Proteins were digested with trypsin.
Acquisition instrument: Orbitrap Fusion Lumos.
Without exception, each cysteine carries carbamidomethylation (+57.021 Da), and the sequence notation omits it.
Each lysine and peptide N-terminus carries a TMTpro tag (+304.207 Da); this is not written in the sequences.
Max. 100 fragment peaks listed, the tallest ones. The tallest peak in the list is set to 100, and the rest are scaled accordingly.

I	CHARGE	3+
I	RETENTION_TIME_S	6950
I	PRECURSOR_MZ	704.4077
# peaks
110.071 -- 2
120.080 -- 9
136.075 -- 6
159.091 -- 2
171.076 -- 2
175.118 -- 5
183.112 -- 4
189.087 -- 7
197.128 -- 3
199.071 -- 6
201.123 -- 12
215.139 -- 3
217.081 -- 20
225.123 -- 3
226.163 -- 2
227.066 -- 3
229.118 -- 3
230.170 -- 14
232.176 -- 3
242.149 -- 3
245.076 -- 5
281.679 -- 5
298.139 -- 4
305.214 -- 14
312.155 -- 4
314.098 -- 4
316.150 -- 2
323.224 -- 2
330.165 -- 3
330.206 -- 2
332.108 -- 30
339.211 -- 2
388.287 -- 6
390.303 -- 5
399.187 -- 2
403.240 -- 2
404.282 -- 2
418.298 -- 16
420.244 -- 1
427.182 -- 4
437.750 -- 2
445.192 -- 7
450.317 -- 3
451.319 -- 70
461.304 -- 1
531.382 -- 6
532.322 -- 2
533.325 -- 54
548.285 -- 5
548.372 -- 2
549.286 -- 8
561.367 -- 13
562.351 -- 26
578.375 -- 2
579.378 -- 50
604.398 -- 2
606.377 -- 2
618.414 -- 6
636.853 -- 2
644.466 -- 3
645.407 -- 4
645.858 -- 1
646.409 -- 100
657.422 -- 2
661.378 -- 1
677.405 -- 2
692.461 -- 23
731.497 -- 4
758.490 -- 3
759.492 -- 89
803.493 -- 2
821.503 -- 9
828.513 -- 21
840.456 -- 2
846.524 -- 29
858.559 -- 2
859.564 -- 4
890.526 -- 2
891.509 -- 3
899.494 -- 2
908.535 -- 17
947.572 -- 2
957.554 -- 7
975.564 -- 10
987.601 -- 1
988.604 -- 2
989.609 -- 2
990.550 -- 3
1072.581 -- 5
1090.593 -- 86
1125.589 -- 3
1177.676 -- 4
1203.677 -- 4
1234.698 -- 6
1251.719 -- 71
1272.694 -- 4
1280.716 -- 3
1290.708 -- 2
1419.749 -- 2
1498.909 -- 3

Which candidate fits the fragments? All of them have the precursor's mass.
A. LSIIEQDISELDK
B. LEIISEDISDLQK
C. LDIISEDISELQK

Result: C, LDIISEDISELQK. Matched b and y ions by option: 6 for A, 6 for B and 16 for C.

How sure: firm, 99%
Marked peaks: IS-18 internal (183.112); SE-28 internal (189.087); SE-18 internal (199.071); IS internal (201.123); SE internal (217.081); y1(2+) (226.163); ED-18 internal (227.066); DI internal (229.118); LQ internal (242.149); ED internal (245.076); y2-17(2+) (281.679); DIS-18 internal (298.139); intact tag (305.214); ISE-18 internal (312.155); SED-18 internal (314.098); DIS internal (316.150); ISE internal (330.165); SED internal (332.108); a1 (390.303); b1 (418.298); ISED internal (445.192); y1 (451.319); b2 (533.325); y2-18 (561.367); y2-17 (562.351); y2 (579.378); a3 (618.414); b3 (646.409); y3 (692.461); a4 (731.497); b4 (759.492); y4-18 (803.493); y4 (821.503); b5-18 (828.513); b5 (846.524); y5-18 (890.526); y5-17 (891.509); y5 (908.535); a6 (947.572); b6-18 (957.554); b6 (975.564); b7-18 (1072.581); b7 (1090.593); b8 (1203.677); b9-18 (1272.694); b9 (1290.708); b10 (1419.749)